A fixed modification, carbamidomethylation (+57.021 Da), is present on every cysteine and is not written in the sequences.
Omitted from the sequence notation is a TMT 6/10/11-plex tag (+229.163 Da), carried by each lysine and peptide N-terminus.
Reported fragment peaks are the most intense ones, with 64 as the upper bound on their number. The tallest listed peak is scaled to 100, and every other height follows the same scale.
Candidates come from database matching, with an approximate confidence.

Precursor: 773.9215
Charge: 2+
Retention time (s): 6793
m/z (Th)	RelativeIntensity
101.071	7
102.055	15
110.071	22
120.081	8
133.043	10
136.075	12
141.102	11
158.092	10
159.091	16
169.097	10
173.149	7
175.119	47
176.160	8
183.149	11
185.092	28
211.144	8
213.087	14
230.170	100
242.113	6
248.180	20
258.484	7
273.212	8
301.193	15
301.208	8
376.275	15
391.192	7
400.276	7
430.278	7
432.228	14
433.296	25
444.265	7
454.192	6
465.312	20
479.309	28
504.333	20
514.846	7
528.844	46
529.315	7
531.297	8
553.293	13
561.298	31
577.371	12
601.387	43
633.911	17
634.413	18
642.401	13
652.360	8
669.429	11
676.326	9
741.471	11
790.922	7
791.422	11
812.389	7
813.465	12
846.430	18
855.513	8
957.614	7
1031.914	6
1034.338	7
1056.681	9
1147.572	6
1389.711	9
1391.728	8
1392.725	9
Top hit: AVELVNTWTER
P(correct): 90%
Mods: only the fixed ones | Formula: C66[13C]4H112N17[15N]O21 | Theoretical neutral mass: 1545.8354 Da | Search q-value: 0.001 | Source protein: FYVE, RhoGEF and PH domain-containing protein 1 (Fgd1, P52734) | Residues: 476-486 | Species: Mus musculus | Residues whose order the peaks leave open: T7-E10
Assignments:
175.119 → y1
1147.572 → y9
301.208 → b1
400.276 → b2
529.315 → b3
642.401 → b4
741.471 → b5
855.513 → b6
158.092 → y1-NH3
273.212 → a1
102.055 → imm E
159.091 → imm W
230.170 → whole tag

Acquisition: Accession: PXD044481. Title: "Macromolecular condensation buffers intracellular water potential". The biological source of the sample is Mus musculus. Recorded for this sample: material: primary lung fibroblasts; tmt channels: control, hypoosmotic, hyperosmotic, low temperature, high temperature (duplicates) mixed in one run. Peptides were generated by digestion with trypsin. Spectra were recorded on Q Exactive using HCD fragmentation.